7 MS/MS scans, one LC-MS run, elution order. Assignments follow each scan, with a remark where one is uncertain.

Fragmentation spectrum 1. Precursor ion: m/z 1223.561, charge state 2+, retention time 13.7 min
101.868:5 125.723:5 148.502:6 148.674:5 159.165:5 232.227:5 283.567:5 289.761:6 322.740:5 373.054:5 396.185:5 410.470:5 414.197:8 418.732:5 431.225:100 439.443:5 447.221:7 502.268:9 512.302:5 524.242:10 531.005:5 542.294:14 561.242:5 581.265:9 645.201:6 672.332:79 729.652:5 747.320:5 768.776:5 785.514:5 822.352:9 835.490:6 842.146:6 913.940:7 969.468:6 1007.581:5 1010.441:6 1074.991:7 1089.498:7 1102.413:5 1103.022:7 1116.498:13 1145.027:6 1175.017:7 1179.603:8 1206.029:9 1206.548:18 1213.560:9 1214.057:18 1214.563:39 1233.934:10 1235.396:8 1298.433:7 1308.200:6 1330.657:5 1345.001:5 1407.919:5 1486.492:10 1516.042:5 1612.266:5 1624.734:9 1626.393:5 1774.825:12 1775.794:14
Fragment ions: 396.19 is b5, 414.20 is y4-NH3, 431.23 is y4, 502.27 is y5, 524.24 is b6, 581.27 is b7, 672.33 is y7, 1089.50 is b13, 1103.02 is y24²⁺, 1116.50 is y12, 1214.56 is p-H2O²⁺, 1330.66 is b15, 1624.73 is y17, 1774.83 is b20
Putative peptide: GPSGPQGPSGPP(ox)GP(ox)KGNSGEP(ox)GAP(ox)GNK
Match probability: 30%
Alternative assignments: GPSGPQGPSGP(ox)P(ox)GPKGNSGEP(ox)GAP(ox)GNK (5%)
Positional isomers that this scan does not fully resolve.

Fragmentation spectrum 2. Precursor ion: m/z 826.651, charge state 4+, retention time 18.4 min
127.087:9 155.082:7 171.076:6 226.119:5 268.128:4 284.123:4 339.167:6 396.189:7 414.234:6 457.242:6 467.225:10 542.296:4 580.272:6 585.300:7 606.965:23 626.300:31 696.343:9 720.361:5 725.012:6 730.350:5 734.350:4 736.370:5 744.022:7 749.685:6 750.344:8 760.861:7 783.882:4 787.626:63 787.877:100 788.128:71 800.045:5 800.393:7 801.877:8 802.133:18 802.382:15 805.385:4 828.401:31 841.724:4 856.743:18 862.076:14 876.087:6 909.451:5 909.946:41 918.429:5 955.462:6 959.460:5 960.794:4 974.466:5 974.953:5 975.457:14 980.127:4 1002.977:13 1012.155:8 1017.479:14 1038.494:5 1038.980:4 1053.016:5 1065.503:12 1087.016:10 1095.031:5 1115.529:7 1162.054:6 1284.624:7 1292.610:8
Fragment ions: 226.12 is internal GPA, 268.13 is internal P(ox)GP, 284.12 is internal GP(ox)P(ox), 339.17 is internal P(ox)GPA, 396.19 is internal P(ox)GPAG, 467.23 is internal P(ox)GPAGA, 606.97 is y18³⁺, 626.30 is y6, 696.34 is y14²⁺, 725.01 is y22³⁺, 736.37 is b9, 744.02 is y23³⁺, 760.86 is y15²⁺, 787.63 is y34⁴⁺, 787.88 is y34⁴⁺ iso1, 788.13 is y34⁴⁺ iso2, 800.05 is y25³⁺, 801.88 is y35⁴⁺, 802.13 is y35⁴⁺ iso1, 802.38 is y35⁴⁺ iso2, 856.74 is y27³⁺, 909.95 is y18²⁺, 955.46 is y31³⁺, 974.47 is y19²⁺, 1002.98 is y20²⁺, 1012.16 is y33³⁺, 1038.49 is y21²⁺, 1087.02 is y22²⁺, 1115.53 is y23²⁺, 1284.62 is y27²⁺
Putative peptide: VGP(ox)P(ox)GPAGAP(ox)GPAGPAGEP(ox)GKEGP(ox)PGLRGDP(ox)GSHGR
Match probability: 15%
Alternative assignments: VGPP(ox)GPAGAP(ox)GPAGP(ox)AGEP(ox)GKEGP(ox)PGLRGDP(ox)GSHGR (10%); VGP(ox)PGPAGAP(ox)GPAGP(ox)AGEP(ox)GKEGPP(ox)GLRGDP(ox)GSHGR (10%)
Positional isomers that this scan does not fully resolve.

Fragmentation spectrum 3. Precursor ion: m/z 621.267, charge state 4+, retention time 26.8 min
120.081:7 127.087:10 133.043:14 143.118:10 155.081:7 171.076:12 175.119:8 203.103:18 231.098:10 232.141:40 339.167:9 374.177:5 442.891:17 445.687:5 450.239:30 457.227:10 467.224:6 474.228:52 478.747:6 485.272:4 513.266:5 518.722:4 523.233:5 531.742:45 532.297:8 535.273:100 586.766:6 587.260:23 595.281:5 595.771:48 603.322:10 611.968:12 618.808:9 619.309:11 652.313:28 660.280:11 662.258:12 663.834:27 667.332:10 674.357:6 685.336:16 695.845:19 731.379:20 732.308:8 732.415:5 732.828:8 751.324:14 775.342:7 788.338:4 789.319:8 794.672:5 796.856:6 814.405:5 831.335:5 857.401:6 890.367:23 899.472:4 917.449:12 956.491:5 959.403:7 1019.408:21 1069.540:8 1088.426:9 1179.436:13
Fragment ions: 133.04 is immonium C(cam), 175.12 is y1, 203.10 is a2, 231.10 is b2, 232.14 is y2, 445.69 is b7²⁺, 474.23 is y8²⁺, 523.23 is y9-NH3²⁺, 531.74 is y9²⁺, 587.26 is y10-NH3²⁺, 595.77 is y10²⁺, 652.31 is y11²⁺, 662.26 is b5, 751.32 is y18³⁺, 775.34 is b6, 788.34 is y13-NH3²⁺, 796.86 is y13²⁺, 890.37 is b7, 1019.41 is b8, 1179.44 is b9
Putative peptide: TEC(cam)RDIDEC(cam)LQN(deam)GRIC(cam)NN(deam)GR
Match probability: 95%
Protein's organism: Mus musculus

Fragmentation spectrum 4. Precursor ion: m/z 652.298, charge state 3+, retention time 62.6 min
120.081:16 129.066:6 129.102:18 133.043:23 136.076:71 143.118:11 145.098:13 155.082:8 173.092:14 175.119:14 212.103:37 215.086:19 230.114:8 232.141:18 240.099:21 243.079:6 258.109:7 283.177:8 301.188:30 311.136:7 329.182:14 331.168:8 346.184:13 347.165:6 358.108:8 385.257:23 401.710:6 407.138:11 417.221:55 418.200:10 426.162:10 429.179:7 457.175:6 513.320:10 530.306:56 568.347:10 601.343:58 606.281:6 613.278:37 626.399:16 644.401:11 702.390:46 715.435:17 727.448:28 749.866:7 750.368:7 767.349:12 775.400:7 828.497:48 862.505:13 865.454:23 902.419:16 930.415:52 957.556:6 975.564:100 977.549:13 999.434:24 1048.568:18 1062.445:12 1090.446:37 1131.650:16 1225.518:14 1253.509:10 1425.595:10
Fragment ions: 133.04 is immonium C(cam), 136.08 is immonium Y, 145.10 is internal TA-CO, 155.08 is internal PG, 173.09 is internal TA, 175.12 is y1, 215.09 is a2, 232.14 is y2, 243.08 is b2, 346.18 is y3, 358.11 is b3, 417.22 is y4, 429.18 is a4, 457.18 is b4, 530.31 is y5, 601.34 is y6, 613.28 is b5, 702.39 is y7, 749.87 is y13²⁺, 750.37 is y13²⁺ iso1, 767.35 is b7, 865.45 is y8, 902.42 is a8, 930.42 is b8, 1062.45 is a9, 1090.45 is b9, 1225.52 is a10, 1253.51 is b10, 1425.60 is b12
Putative peptide: C(pyrocam)VDVRPGYC(cam)YTALANGR
Match probability: 75%

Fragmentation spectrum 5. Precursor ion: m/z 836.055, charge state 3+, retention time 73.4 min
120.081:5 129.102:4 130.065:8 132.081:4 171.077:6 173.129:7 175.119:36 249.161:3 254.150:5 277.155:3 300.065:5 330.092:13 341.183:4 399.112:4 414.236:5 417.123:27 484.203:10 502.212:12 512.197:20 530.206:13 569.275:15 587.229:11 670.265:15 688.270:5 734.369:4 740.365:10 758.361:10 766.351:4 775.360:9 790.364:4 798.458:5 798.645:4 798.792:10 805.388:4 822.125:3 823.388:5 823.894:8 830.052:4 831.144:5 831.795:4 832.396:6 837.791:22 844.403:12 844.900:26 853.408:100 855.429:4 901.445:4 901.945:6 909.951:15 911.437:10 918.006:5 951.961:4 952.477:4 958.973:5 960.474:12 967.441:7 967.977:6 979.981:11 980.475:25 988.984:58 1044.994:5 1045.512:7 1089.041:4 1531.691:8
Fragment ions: 175.12 is y1, 330.09 is b2, 399.11 is b3-H2O, 417.12 is b3, 502.21 is a4, 512.20 is b4-H2O, 530.21 is b4, 587.23 is b5, 670.27 is b6-H2O, 688.27 is b6, 740.37 is y12²⁺, 830.05 is p-H2O³⁺, 844.40 is y14-H2O²⁺, 844.90 is y14-NH3²⁺, 853.41 is y14²⁺, 901.45 is y15-NH3²⁺, 901.95 is y15-NH3²⁺ iso1, 909.95 is y15²⁺, 951.96 is y16-NH3²⁺, 960.47 is y16²⁺, 979.98 is y17-H2O²⁺, 980.48 is y17-NH3²⁺, 988.98 is y17²⁺, 1089.04 is y19²⁺
Putative peptide: C(pyrocam)WSIGTIPEAC(cam)PVRGSEEYRR
Match probability: 40%

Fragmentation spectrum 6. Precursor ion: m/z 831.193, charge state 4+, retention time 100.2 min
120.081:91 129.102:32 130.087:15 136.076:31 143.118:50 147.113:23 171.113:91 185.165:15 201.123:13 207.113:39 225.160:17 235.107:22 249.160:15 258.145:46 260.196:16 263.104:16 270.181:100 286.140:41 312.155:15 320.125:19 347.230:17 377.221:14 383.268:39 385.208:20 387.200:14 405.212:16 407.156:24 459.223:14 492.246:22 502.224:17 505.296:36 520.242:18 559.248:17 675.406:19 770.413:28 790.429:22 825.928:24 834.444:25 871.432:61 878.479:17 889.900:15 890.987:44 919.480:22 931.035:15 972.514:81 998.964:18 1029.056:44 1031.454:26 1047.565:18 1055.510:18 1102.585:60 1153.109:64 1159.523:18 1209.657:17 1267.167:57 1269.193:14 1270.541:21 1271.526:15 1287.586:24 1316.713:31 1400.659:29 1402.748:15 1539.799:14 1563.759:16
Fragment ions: 120.08 is immonium F, 129.10 is y1-H2O, 130.09 is y1-NH3, 136.08 is immonium Y, 143.12 is a2, 147.11 is y1, 171.11 is b2, 201.12 is y4-NH3²⁺, 207.11 is internal SF-CO, 235.11 is internal SF, 258.15 is b3, 260.20 is y2, 263.10 is internal FD, 270.18 is internal GLV, 286.14 is internal DGL, 320.13 is internal FDG, 347.23 is y3, 377.22 is a4, 385.21 is internal DGLV, 387.20 is b4-H2O, 405.21 is b4, 407.16 is internal GSFD, 492.25 is a5, 502.22 is b5-H2O, 505.30 is y5, 520.24 is b5, 559.25 is b6-H2O, 675.41 is y7, 770.41 is y14²⁺, 790.43 is y8, 825.93 is y15-NH3²⁺, 834.44 is y15²⁺, 890.99 is y16²⁺, 919.48 is y9, 972.51 is y17²⁺, 1029.06 is y18²⁺, 1047.57 is y10, 1102.59 is y19²⁺, 1153.11 is y20²⁺, 1209.66 is y21²⁺, 1267.17 is y22²⁺, 1316.71 is y23²⁺, 1402.75 is y13, 1539.80 is y14
Putative peptide: LGSFDGLVN(deam)LTFIYLQHNQLKEDAVSASLK
Match probability: 60%
Alternative assignments: LGSFDGLVNLTFIYLQHNQLKEDAVSASLK via the M+1 peak (30%)
The 1 Da shift has two readings: isotope or deamidation.
Protein's organism: Mus musculus

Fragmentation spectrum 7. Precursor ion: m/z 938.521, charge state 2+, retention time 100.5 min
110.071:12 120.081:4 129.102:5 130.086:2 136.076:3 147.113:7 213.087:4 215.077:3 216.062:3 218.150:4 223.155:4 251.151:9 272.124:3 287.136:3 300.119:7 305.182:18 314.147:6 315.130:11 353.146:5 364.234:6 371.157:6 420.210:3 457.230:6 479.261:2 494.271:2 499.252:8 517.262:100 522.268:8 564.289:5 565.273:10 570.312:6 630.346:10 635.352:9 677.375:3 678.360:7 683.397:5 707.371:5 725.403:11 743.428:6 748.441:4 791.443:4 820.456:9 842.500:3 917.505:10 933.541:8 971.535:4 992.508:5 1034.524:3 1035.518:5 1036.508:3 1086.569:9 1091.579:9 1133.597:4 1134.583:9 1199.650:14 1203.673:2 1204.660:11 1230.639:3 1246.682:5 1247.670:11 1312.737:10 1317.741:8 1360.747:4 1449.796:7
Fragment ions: 110.07 is immonium H, 129.10 is y1-H2O, 130.09 is y1-NH3, 147.11 is y1, 213.09 is internal PD, 215.08 is b2, 218.15 is y2, 223.16 is internal IH-CO, 251.15 is internal IH, 300.12 is internal PDS, 305.18 is y3, 314.15 is b3, 364.23 is internal IHL, 371.16 is internal PDSA, 420.21 is y4, 457.23 is internal IDEV, 479.26 is internal HLID, 499.25 is y5-H2O, 517.26 is y5, 564.29 is b5, 630.35 is y6, 677.38 is b6, 725.40 is y13²⁺, 743.43 is y7, 842.50 is y8, 971.54 is y9, 1034.52 is b9, 1086.57 is y10, 1133.60 is b10, 1199.65 is y11, 1246.68 is b11, 1312.74 is y12, 1449.80 is y13
Putative peptide: (carb)-NGVIHLIDEVLIPDSAK
Match probability: 85%
Protein's organism: Mus musculus

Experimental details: The sample was obtained from Mus musculus. The sample: material: extracellular matrix deposited by neonatal dermal fibroblasts; genotype: wild type; extract: decellularized matrix, urea solubilized, deglycosylated, Lys-C/trypsin digest. The sample was digested using trypsin. What were the spectra measured on? LTQ Orbitrap Velos.